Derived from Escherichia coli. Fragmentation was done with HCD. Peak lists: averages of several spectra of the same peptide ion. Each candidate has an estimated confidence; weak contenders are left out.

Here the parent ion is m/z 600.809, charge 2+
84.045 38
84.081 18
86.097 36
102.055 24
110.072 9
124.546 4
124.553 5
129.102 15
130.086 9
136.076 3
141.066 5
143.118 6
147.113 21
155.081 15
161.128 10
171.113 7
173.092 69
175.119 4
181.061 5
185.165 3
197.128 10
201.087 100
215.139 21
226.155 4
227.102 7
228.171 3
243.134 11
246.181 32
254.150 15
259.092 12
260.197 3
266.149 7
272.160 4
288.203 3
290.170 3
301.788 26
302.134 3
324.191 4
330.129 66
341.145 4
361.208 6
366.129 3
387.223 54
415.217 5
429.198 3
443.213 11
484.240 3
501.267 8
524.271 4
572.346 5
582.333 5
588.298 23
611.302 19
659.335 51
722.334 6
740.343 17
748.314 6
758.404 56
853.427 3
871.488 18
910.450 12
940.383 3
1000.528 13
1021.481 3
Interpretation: AEEIVASNPE(me)K (confidence 0.98)
PTMs: methylation on E10 | Formula: C51H85N13O20 | Monoisotopic mass: 1199.6034 Da | Matched intensity: 72% | Source protein: Cysteine synthase A (cysK, P0ABK5) | Protein positions: 127-137 | Organism: Escherichia coli | Stretches of unproven order: A1-E2
Explained peaks: 84.045 = Imm-E-H2O; 84.081 = Imm-K-NH3; 86.097 = Imm-L/I; 102.055 = Imm-E; 129.102 = y1-H2O; 130.086 = y1-NH3; 143.118 = int VA-CO; 147.113 = y1; 171.113 = int VA; 173.092 = a2; 201.087 = b2; 215.139 = int EI-CO; 243.134 = int EI; 259.092 = int EE; 272.160 = y2-H2O; 290.170 = y2; 302.134 = a3; 330.129 = b3; 387.223 = y3; 415.217 = a4; 443.213 = b4; 484.240 = y4-NH3; 501.267 = y4; 524.271 = b5-H2O; 588.298 = y5; 659.335 = y6; 758.404 = y7; 871.488 = y8; 1000.528 = y9